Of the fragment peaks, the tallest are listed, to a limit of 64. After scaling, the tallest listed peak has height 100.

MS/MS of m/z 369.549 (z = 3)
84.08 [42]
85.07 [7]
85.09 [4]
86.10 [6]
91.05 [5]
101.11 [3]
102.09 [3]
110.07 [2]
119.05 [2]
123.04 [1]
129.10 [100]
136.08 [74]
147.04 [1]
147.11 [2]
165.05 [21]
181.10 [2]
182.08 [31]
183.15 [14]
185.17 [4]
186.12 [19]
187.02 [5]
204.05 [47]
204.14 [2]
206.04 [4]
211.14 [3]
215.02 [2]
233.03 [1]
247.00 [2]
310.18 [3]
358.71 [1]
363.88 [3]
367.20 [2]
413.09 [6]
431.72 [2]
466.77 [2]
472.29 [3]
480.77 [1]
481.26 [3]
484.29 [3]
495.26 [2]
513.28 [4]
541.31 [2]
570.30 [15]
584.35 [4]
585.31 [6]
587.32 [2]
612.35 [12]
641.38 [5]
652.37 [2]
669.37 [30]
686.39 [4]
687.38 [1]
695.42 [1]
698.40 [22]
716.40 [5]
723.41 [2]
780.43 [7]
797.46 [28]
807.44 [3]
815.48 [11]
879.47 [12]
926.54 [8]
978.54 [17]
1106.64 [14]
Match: KVLRDGAGKY
Reliability: 0.99
Formula: C49H83N15O14
Calculated monoisotopic mass: 1105.6244 Da
Intensity explained: 33%
Cleavages seen: 6 of 9
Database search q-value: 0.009
Organism: Homo sapiens
Precursor neutral mass: 1105.625 Da
Peak identities: Imm-L/I at 86.10; a1 at 101.11; Imm-Y at 136.08; y1 at 182.08; b2-NH3 at 211.14; y2 at 310.18; p-NH3+++ at 363.88; y3 at 367.20; y8-NH3++ at 431.72; y9-H2O++ at 480.77; y9-NH3++ at 481.26; internal VLRD at 484.29; y5 at 495.26; b6-NH3 at 652.37; b7-NH3 at 723.41; b8-NH3 at 780.43; b8 at 797.46; y8 at 879.47; y9 at 978.54; p at 1106.64

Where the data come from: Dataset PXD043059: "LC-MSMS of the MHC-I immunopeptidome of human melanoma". The biological material was derived from Homo sapiens. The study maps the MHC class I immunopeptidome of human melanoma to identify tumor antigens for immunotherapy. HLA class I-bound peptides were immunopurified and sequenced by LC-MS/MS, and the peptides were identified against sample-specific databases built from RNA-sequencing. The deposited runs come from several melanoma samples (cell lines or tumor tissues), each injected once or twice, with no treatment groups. Conditions of this sample: extract: MHC class I immunoprecipitated peptides. Digestion protocol: none (no protease). Spectrometer: orbitrap.